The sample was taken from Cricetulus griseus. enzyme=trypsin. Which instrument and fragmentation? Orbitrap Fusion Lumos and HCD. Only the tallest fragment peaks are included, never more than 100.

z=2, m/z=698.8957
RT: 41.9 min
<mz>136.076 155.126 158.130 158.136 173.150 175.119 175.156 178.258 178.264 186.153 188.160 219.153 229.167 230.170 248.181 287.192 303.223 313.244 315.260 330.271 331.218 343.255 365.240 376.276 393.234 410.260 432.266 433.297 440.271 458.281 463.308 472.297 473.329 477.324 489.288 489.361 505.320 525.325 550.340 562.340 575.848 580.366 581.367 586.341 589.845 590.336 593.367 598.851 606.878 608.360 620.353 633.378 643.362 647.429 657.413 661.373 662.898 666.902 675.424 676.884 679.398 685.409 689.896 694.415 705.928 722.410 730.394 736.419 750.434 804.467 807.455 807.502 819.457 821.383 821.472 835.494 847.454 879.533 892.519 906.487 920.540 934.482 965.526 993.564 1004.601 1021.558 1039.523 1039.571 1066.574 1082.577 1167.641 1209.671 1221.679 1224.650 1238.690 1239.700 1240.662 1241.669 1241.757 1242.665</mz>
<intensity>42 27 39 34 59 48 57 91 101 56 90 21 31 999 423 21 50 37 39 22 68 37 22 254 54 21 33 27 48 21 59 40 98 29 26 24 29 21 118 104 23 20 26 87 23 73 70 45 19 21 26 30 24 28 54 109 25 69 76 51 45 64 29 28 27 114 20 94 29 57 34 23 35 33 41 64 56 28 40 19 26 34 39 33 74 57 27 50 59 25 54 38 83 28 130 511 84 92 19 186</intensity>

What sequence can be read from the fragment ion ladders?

The uncharged mass of the precursor at m/z 698.8957 (2+) is 1395.777 Da.

In the y series, reading runs from the C-terminus and begins at water plus a proton (19.018):
y1 376.276: +357.258 = K(+229.16)
y2 463.308: +87.032 = S
y3 550.340: +87.032 = S
y4 736.419: +186.079 = W
y5 807.455: +71.036 = A
y7 965.526: +158.071 = a gap that fits A + S, or G + T (order open)
y8 1066.574: +101.048 = T
Whole peptide (MH+) minus the last y ion: 330.21 = T with the terminal +229.16

b ions, from the N-terminus, starting at a proton (1.007):
b1 331.218: +330.211 = T with the terminal +229.16
b2 432.266: +101.048 = T
b3 489.288: +57.022 = G
b4 590.336: +101.048 = T
b5 661.373: +71.037 = A
b6 847.454: +186.081 = W
b7 934.482: +87.028 = S
Mass difference, last b ion to MH+ minus H2O: 444.29 = a gap that fits K(+229.16) + S (order open)

We match the spectrum to [TMT6plex]-TTGTAWSSK[TMT6plex], calculated mass 1395.776 Da.

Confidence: 99%
Fragment assignments: 376.276 -> y1 | 463.308 -> y2 | 550.340 -> y3 | 736.419 -> y4 | 807.455 -> y5 | 965.526 -> y7 | 1066.574 -> y8 | 331.218 -> b1 | 432.266 -> b2 | 489.288 -> b3 | 590.336 -> b4 | 661.373 -> b5 | 847.454 -> b6 | 934.482 -> b7 | 643.362 -> b5-H2O | 303.223 -> a1 | 562.340 -> a4 | 633.378 -> a5 | 819.457 -> a6 | 906.487 -> a7 | 689.896 -> prec-H2O²⁺ | 230.170 -> intact tag